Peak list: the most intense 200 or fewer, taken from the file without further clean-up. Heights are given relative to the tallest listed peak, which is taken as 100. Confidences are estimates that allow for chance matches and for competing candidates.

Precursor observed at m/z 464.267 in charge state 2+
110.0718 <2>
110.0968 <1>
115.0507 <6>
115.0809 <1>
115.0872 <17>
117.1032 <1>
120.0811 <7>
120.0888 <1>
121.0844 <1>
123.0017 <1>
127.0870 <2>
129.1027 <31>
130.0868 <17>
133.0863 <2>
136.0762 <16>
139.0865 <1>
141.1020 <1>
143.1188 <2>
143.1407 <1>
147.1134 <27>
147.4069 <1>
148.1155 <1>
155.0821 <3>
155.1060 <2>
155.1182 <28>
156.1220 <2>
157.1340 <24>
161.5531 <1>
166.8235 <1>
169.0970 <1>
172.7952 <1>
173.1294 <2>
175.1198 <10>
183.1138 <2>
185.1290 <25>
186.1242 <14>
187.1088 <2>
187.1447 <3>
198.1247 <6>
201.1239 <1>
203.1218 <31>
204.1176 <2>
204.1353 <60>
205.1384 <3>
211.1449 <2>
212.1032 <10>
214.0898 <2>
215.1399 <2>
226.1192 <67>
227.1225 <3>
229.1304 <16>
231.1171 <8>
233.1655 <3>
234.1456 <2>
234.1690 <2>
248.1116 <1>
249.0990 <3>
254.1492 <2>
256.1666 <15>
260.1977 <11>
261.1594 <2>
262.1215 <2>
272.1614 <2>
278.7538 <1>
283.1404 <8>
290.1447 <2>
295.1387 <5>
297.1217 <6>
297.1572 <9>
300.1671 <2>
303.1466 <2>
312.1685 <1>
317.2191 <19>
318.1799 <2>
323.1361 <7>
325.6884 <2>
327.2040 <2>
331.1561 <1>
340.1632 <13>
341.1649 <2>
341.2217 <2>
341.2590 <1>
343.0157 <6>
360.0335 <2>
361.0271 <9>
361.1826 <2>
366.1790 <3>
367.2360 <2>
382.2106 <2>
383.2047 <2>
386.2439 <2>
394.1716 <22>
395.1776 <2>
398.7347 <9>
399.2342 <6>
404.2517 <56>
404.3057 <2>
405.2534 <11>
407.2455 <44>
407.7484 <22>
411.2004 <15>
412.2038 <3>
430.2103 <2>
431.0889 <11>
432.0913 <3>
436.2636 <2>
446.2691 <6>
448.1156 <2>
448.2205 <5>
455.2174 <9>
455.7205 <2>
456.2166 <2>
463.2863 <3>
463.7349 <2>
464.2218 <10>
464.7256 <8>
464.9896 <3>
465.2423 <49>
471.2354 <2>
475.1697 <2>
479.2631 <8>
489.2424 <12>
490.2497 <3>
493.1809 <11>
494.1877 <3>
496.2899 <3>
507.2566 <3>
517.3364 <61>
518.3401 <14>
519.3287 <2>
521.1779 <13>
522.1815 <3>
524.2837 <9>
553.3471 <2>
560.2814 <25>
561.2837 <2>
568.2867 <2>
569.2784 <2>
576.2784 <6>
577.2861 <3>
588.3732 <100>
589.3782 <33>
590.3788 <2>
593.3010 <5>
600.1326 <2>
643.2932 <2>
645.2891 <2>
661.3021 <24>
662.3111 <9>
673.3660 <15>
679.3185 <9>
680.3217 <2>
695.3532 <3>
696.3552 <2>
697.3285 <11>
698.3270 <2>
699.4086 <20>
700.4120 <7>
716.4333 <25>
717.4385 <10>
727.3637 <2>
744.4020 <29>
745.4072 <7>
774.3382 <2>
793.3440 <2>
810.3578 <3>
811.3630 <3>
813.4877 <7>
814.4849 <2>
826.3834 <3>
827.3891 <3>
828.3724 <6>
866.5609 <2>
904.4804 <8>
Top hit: GGPQAISIGK
Match probability: 99%
Mods: none
Molecular formula: C40H70N12O13
Monoisotopic mass: 926.5185 Da
Explained intensity: 58%
Neutral mass: 926.519 Da
Matched peaks:
- 588.3732: y6
- 226.1192: int(PQ)
- 517.3364: y5
- 204.1353: y2
- 404.2517: y4
- 407.2455: y8++
- 589.3782: y6 isotope
- 129.1027: y1-H2O
- 147.1134: y1
- 716.4333: y7
- 185.1290: int(AI)
- 157.1340: int(AI-CO)
- 407.7484: y8++ isotope
- 394.1716: b5-NH3
- 699.4086: y7-NH3
- 317.2191: y3
- 130.0868: y1-NH3
- 411.2004: b5
- 186.1242: y2-H2O
- 518.3401: y5 isotope
- 340.1632: b4
- 405.2534: y4 isotope
- 717.4385: y7 isotope
- 212.1032: b3
- 398.7347: y8-NH3++
- 297.1572: int(PQA)
- 524.2837: b6
- 283.1404: int(GPQ)
- 700.4120: y7-NH3 isotope
- 323.1361: b4-NH3
- 813.4877: y8
- 399.2342: y8-NH3++ isotope
- 198.1247: int(PQ-CO)
- 115.0507: b2
- 593.3010: b7-H2O
- 205.1384: y2 isotope
- 496.2899: a6
- 155.0821: int(GP)
- 412.2038: b5 isotope
- 227.1225: int(PQ) isotope
- 507.2566: b6-NH3
- 395.1776: b5-NH3 isotope
- 187.1088: y2-NH3
- 814.4849: y8 isotope
- 383.2047: a5
- 127.0870: int(GP-CO)
- 183.1138: int(IS-H2O)
- 272.1614: int(AIS)
- 254.1492: int(AIS-H2O)
- 341.1649: b4 isotope
- 590.3788: y6 2nd isotope
- 386.2439: y4-H2O
- 173.1294: int(IS-CO)
- 148.1155: y1 isotope
- 201.1239: int(IS)
- 312.1685: a4

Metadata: The biological material was derived from Homo sapiens. Fragmented by HCD.